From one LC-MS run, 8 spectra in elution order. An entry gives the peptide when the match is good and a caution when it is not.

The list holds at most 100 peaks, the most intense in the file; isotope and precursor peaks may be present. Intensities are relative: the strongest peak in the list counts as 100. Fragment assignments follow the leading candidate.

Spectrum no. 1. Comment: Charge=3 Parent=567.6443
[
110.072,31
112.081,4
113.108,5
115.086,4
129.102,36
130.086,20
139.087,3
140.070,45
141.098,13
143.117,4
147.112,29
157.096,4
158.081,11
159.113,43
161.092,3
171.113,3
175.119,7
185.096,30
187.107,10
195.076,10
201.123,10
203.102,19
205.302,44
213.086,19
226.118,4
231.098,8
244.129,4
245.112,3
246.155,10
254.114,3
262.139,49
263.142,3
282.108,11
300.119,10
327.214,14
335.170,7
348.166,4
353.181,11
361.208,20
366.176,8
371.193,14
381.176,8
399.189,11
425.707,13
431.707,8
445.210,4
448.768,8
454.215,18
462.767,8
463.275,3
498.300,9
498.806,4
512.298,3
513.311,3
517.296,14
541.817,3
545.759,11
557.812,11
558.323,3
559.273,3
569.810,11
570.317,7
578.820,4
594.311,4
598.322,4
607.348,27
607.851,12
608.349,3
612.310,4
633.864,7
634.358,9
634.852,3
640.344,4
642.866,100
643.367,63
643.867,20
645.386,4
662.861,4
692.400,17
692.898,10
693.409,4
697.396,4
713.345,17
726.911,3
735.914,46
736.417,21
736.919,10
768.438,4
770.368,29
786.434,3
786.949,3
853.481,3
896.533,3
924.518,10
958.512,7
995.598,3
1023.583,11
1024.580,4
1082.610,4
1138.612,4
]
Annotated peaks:
147.112 y_1 +K
262.139 y_2 +D
361.208 y_3 +V
517.296 y_5 +GV
645.386 y_6 +K
958.512 y_9 +PSE
557.812 y_10²⁺ +R
607.348 y_11²⁺ +V
642.866 y_12²⁺ +A
692.400 y_13²⁺ +V
735.914 y_14²⁺ +S
786.434 y_15²⁺ +T
231.098 b_2 +ET
129.102 y_1-H2O
130.086 y_1-NH3
244.129 y_2-H2O
245.112 y_2-NH3
633.864 y_12-H2O²⁺
634.358 y_12-NH3²⁺
726.911 y_14-H2O²⁺
213.086 b_2-H2O
300.119 b_3-H2O
399.189 b_4-H2O
203.102 a_2
327.214 internal AVR
371.193 internal GVVD
598.322 internal PSEKGV
263.142 y_2 isotope
607.851 y_11²⁺ isotope
608.349 y_11²⁺ 2nd isotope
643.367 y_12²⁺ isotope
643.867 y_12²⁺ 2nd isotope
692.898 y_13²⁺ isotope
736.417 y_14²⁺ isotope
736.919 y_14²⁺ 2nd isotope
Potential peptides:
1. ETSVAVRPSEKGVVDK (confidence 99%)

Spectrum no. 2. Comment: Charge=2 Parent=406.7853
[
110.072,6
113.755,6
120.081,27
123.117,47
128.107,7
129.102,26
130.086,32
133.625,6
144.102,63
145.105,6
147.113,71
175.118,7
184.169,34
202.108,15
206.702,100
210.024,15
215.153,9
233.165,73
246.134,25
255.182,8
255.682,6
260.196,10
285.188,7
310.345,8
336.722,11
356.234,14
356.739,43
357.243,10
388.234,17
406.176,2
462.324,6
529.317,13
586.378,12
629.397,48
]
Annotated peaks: none
Potential peptides: not identified

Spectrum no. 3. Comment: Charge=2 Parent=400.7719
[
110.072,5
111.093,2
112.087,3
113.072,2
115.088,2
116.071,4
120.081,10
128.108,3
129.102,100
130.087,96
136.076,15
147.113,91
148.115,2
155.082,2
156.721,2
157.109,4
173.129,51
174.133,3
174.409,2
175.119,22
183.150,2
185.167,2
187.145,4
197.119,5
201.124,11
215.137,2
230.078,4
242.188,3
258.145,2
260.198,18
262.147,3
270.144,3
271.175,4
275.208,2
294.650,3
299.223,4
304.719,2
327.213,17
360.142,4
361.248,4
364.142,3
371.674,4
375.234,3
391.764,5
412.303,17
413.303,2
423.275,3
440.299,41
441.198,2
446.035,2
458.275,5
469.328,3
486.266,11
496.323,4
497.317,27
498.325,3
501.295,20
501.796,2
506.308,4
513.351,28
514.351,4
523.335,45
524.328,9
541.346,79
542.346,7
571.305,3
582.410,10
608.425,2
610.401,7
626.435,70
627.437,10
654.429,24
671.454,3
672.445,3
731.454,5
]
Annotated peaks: none
Potential peptides: none found

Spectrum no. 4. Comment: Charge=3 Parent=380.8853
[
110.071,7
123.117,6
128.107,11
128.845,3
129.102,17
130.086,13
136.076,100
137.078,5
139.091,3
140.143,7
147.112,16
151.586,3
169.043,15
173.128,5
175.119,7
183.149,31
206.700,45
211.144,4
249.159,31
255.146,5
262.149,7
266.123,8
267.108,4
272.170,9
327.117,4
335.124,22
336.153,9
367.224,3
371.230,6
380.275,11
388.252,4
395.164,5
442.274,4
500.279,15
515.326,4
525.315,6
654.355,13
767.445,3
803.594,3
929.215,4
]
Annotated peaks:
147.112 y_1 +K
388.252 y_3 +QL
525.315 y_4 +H
654.355 y_5 +E
767.445 y_6 +I
129.102 y_1-H2O
130.086 y_1-NH3
371.230 y_3-NH3
249.159 a_2
183.149 internal PI-CO
211.144 internal PI
266.123 internal HQ
267.108 internal EH
395.164 internal EHQ
110.071 immonium H
136.076 immonium Y
137.078 immonium Y isotope
Potential peptides:
1. LYPIEHQLK (confidence 90%)

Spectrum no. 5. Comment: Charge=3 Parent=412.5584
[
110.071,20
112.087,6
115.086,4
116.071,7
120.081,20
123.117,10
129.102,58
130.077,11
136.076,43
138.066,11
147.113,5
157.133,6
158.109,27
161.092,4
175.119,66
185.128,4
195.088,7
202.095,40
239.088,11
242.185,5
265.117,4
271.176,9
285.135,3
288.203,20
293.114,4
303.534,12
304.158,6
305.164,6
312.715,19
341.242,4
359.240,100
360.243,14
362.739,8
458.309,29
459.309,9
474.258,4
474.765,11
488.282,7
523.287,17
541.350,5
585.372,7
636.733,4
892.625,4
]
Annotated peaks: none
Potential peptides: not identified

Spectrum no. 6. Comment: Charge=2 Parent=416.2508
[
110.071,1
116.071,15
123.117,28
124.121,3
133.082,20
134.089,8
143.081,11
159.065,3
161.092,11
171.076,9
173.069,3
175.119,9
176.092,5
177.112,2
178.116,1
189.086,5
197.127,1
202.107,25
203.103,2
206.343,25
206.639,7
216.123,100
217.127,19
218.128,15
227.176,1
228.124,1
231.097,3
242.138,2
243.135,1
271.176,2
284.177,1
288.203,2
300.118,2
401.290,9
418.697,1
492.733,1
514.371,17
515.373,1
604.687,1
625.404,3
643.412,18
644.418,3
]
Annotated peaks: none
Potential peptides: no confident match

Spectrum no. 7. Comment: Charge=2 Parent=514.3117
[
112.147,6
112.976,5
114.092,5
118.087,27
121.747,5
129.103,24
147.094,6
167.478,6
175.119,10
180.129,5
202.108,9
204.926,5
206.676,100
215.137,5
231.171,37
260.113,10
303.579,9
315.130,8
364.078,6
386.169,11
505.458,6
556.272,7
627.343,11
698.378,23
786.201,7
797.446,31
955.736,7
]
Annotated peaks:
118.087 y_1 +V
231.171 y_2 +L
627.343 b_7
698.378 b_8 +A
797.446 b_9 +V
315.130 internal AGGE
Potential peptides:
1. IKAAGGEAVLV (confidence 90%)

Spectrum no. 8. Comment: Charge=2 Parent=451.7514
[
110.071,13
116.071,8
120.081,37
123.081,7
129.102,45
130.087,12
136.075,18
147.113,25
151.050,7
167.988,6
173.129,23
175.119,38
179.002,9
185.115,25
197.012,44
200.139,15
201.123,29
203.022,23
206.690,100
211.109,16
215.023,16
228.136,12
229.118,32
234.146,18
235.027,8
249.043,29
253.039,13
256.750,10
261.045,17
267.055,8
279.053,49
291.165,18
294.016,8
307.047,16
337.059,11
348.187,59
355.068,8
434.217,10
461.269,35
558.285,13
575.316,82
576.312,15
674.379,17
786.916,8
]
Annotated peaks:
147.113 y_1 +K
234.146 y_2 +S
348.187 y_3 +N
674.379 y_6 +NIV
229.118 b_2 +VE
129.102 y_1-H2O
130.087 y_1-NH3
211.109 b_2-H2O
201.123 a_2
Potential peptides:
1. VENIVNSK (confidence 60%)

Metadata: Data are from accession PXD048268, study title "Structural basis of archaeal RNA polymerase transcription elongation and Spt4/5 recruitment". The sample comes from Pyrococcus furiosus. Structure-function study of archaeal RNA polymerase and Spt4/5 in Pyrococcus furiosus. Affinity purification-mass spectrometry compared His-tagged RNA polymerase (rpoD-tagged strain) pulldowns with a His-tag-only control strain to identify interacting proteins, four replicates each. Proteins were digested with trypsin. The instrument used was Q Exactive HF.